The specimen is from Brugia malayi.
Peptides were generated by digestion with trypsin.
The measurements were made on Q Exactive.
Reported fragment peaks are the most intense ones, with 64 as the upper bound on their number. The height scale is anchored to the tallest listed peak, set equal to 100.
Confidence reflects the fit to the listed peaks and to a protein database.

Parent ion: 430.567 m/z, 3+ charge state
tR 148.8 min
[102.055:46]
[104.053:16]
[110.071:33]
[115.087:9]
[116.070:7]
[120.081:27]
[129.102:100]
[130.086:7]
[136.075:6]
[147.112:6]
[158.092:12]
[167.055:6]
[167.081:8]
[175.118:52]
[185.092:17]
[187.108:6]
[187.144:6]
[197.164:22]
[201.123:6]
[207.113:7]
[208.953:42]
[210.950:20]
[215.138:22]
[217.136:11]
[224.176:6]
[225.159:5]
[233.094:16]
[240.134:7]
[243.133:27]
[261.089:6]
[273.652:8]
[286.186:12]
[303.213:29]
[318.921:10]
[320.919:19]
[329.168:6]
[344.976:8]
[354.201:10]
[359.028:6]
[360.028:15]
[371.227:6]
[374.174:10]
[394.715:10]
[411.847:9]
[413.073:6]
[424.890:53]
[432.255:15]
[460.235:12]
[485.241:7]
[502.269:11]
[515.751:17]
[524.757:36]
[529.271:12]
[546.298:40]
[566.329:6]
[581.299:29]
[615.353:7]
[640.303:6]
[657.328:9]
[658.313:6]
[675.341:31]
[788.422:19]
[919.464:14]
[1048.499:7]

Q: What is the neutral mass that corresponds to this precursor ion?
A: Using (m/z − 1.00728) × 3, the mass is 1288.679 Da.

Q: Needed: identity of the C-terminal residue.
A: Arginine, i.e. R.

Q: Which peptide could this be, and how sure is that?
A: KIEMLENEKR
Probability: 0.99

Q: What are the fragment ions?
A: {"102.055": "immonium E", "104.053": "immonium M", "158.092": "y1-NH3+", "175.118": "y1+", "215.138": "internal IE-CO", "224.176": "b2-H2O+", "225.159": "b2-NH3+", "233.094": "internal EM-CO", "243.133": "internal IE", "261.089": "internal EM", "273.652": "y4++", "286.186": "y2-NH3+", "303.213": "y2+", "329.168": "y5-H2O++", "354.201": "b3-NH3+", "371.227": "b3+", "374.174": "internal IEM", "394.715": "y6++", "424.890": "precursor-NH3+++", "432.255": "y3+", "460.235": "y7++", "485.241": "b4-NH3+", "502.269": "b4+", "515.751": "y8-H2O++", "524.757": "y8++", "529.271": "y4-NH3+", "546.298": "y4+", "581.299": "y9++", "615.353": "b5+", "657.328": "y5-H2O+", "658.313": "y5-NH3+", "675.341": "y5+", "788.422": "y6+", "919.464": "y7+", "1048.499": "y8+"}

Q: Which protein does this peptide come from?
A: Major antigen (Bma-lfi-1.2, A0A4E9EQ38), residues 1911 to 1920.

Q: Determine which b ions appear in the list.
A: b3, b4 and b5.

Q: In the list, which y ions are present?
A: y1, y2, y3, y4, y5, y6, y7, y8 and y9.

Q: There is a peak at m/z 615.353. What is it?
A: That peak, m/z 615.353, is b5+: the first 5 residues (KIEML), charge 1+.